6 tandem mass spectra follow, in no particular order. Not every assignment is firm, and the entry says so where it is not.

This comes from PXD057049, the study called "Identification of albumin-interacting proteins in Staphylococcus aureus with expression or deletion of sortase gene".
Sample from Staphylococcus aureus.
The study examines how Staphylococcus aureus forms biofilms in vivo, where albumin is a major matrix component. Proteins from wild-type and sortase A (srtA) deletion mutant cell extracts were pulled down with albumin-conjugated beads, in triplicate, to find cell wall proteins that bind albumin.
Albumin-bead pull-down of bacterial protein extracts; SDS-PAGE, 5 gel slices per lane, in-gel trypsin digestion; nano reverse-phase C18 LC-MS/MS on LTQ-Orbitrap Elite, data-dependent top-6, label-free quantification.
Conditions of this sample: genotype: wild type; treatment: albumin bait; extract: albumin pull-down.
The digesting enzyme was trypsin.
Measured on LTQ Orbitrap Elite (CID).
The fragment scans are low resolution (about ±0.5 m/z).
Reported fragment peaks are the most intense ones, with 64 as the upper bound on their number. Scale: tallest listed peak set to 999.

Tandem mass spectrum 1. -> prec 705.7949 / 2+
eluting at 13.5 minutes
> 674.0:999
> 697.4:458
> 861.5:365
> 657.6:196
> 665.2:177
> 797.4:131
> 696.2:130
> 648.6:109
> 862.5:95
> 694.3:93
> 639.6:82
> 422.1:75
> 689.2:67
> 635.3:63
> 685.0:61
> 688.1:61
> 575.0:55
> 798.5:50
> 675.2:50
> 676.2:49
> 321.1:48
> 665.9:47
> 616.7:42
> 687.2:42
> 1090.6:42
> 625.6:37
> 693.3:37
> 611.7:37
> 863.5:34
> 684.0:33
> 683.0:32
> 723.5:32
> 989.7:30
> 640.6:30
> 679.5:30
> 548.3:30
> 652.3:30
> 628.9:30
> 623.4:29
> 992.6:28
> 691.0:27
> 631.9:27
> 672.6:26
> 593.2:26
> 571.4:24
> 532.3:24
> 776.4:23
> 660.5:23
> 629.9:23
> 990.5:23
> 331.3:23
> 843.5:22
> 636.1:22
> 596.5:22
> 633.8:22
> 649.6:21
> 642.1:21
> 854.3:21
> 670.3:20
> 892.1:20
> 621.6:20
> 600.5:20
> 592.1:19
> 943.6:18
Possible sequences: {"C[Carbamidomethyl]C[Carbamidomethyl]TKPESERM[Oxidation]P": "90%", "C[Carbamidomethyl]C[Carbamidomethyl]TKPESERMP[Oxidation]": "10%"}
Positional isomers that this scan does not fully resolve.
Assignments for the first candidate: 321.1 is b2+ | 422.1 is b3+ | 532.3 is b4-H2O+ | 548.3 is y4+ | 635.3 is y5+ | 636.1 is y5+ isotope | 648.6 is b10++ | 776.4 is b6+ | 861.5 is y7+ | 862.5 is y7+ isotope

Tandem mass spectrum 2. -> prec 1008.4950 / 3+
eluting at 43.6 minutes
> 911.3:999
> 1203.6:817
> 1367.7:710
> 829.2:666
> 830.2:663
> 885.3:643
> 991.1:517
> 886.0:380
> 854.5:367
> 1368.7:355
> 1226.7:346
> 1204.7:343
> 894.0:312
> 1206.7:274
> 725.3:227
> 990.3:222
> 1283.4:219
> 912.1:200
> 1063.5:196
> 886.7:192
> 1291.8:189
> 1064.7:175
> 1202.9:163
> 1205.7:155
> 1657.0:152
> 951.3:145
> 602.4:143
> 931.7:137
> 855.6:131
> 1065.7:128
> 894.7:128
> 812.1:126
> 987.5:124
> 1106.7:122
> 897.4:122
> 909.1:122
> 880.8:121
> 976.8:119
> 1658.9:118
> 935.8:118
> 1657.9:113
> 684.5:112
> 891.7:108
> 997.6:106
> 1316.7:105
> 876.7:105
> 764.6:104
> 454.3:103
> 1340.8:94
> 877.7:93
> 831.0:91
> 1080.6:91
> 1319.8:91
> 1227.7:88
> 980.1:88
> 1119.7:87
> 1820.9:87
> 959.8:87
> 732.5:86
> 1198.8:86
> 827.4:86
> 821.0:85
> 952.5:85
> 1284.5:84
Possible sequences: {"SHC[Carbamidomethyl]IAE[Methyl]VEKDAIPENLPPLTADFAEDK": "10%", "SHC[Carbamidomethyl]IAEVE[Methyl]KDAIPENLPPLTADFAEDK": "10%", "SHC[Carbamidomethyl]IAEVEKD[Methyl]AIPENLPPLTADFAEDK": "10%"}
Positional isomers that this scan does not fully resolve.
Assignments for the first candidate: 602.4 is y11++ | 829.2 is y15++ | 854.5 is b15++ | 880.8 is y24+++ | 885.3 is y16++ | 911.3 is b16++ | 959.8 is b17++ or b26+++ | 1203.6 is y11+ | 1204.7 is y11+ isotope | 1316.7 is y12+ | 1367.7 is b12+ | 1368.7 is b12+ isotope | 1657.0 is y15+ | 1657.9 is y15+ isotope | 1820.9 is b16+

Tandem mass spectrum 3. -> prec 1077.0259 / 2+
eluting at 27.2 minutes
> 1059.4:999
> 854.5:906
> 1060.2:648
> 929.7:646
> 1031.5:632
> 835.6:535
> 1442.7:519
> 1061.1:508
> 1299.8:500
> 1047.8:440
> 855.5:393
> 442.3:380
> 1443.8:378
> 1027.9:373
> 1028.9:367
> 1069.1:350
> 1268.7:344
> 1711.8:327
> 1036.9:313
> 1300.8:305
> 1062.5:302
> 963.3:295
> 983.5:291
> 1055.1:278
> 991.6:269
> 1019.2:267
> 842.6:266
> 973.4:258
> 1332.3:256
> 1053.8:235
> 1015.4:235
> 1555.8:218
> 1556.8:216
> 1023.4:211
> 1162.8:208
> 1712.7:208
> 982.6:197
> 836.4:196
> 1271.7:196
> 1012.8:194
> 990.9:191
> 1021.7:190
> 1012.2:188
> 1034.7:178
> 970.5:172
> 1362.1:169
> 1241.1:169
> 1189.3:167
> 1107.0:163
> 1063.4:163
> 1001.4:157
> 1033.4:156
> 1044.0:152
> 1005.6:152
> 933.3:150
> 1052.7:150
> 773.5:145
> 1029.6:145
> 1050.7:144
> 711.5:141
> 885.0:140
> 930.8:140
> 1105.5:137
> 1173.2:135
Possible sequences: {"VPVC[Propionamide]GAISSYNHPEADIGPR": "90%"}
Assignments: 442.3 is y4+ | 711.5 is b7+ | 842.6 is y16++ | 854.5 is y8+ | 855.5 is y8+ isotope | 929.7 is y17++ | 991.6 is y9+ | 1027.9 is y19++ | 1105.5 is y10+ | 1162.8 is b11+ | 1268.7 is y11+ | 1271.7 is a12+ | 1299.8 is b12+ | 1300.8 is b12+ isotope | 1442.7 is y13+ | 1443.8 is y13+ isotope | 1555.8 is y14+ | 1556.8 is y14+ isotope | 1711.8 is b16+ | 1712.7 is b16+ isotope

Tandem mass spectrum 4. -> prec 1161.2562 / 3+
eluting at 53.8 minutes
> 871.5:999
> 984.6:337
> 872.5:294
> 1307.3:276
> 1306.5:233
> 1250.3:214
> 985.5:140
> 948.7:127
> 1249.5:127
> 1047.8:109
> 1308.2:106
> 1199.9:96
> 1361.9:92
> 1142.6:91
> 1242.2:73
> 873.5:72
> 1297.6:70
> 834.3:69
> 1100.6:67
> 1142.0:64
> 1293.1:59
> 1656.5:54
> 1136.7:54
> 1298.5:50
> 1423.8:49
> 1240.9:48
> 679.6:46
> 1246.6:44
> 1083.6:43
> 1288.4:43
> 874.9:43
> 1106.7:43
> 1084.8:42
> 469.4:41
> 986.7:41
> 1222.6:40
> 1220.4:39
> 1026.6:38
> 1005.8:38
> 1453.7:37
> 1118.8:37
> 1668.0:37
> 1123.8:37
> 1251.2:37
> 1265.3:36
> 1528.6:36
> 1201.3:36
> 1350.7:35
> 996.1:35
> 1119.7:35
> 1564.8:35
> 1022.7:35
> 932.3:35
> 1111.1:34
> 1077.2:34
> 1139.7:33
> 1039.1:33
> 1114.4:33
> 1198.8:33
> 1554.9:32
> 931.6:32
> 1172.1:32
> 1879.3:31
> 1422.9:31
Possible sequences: unassigned

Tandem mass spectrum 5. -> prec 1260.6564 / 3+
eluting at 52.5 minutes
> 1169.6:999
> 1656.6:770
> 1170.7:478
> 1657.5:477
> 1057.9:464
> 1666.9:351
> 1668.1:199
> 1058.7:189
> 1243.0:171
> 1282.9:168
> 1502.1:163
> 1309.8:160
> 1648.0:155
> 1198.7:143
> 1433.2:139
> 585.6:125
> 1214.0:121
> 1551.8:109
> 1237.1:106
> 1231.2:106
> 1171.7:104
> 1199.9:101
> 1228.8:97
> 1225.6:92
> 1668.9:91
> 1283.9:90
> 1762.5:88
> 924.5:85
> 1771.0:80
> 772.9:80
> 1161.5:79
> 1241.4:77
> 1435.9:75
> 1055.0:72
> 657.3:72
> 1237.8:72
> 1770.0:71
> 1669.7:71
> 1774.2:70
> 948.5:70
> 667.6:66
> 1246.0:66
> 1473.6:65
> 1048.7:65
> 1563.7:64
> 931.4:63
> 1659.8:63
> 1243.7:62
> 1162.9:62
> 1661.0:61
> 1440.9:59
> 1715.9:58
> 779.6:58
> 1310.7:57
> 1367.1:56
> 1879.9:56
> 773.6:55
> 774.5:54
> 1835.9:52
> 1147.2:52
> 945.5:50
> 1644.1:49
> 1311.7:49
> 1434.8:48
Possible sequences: {"KLNIPIVGIVDTNC[Propionamide]DPDEIDYVIPANDDAIRAVK": "35%"}
Assignments: 585.6 is y11++ | 657.3 is y6+ | 772.9 is y14++ | 948.5 is b9+ | 1048.7 is y19-H2O++ | 1057.9 is y19++ | 1162.9 is b11+ | 1169.6 is y11+ | 1170.7 is y11+ isotope | 1282.9 is y12+ | 1283.9 is y12+ isotope | 1309.8 is y23++ | 1367.1 is y24++ | 1473.6 is y26++ | 1502.1 is y27++ | 1656.6 is y30++ | 1659.8 is y15+ | 1661.0 is y15+ isotope | 1666.9 is b15+ | 1668.1 is b15+ isotope | 1770.0 is y32++

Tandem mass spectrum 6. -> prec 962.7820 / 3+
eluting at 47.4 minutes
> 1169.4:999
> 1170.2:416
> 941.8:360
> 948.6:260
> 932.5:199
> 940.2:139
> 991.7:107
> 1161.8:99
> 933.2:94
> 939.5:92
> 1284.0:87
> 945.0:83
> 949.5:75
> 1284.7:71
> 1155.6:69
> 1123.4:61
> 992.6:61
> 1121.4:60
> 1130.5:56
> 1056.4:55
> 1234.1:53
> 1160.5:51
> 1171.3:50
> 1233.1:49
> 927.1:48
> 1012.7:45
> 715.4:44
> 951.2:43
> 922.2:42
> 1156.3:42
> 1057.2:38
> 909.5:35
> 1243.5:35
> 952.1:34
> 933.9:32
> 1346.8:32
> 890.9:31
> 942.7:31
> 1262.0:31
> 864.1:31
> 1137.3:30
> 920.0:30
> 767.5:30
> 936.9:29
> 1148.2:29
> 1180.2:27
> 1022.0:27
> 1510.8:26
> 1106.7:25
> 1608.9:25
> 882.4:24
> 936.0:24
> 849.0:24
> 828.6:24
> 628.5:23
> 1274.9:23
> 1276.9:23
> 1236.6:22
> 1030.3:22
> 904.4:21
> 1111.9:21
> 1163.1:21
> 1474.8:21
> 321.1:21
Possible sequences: {"C[Carbamidomethyl]C[Carbamidomethyl]TKPESERMPC[Carbamidomethyl]TE[Methyl]DYLSLILNR": "65%", "C[Carbamidomethyl]C[Carbamidomethyl]TKPESE[Methyl]RMPC[Carbamidomethyl]TEDYLSLILNR": "10%", "C[Carbamidomethyl]C[Carbamidomethyl]TKPESER[Methyl]MPC[Carbamidomethyl]TEDYLSLILNR": "10%"}
Positional isomers that this scan does not fully resolve.
Assignments for the first candidate: 321.1 is b2+ | 628.5 is y5+ | 715.4 is y6+ | 828.6 is y7+ | 890.9 is b14++ | 948.6 is b15++ | 991.7 is y8+ | 992.6 is y8+ isotope | 1012.7 is y16++ | 1106.7 is y9+ | 1169.4 is y19++ | 1233.1 is y20++ | 1284.0 is y21++ | 1510.8 is y12+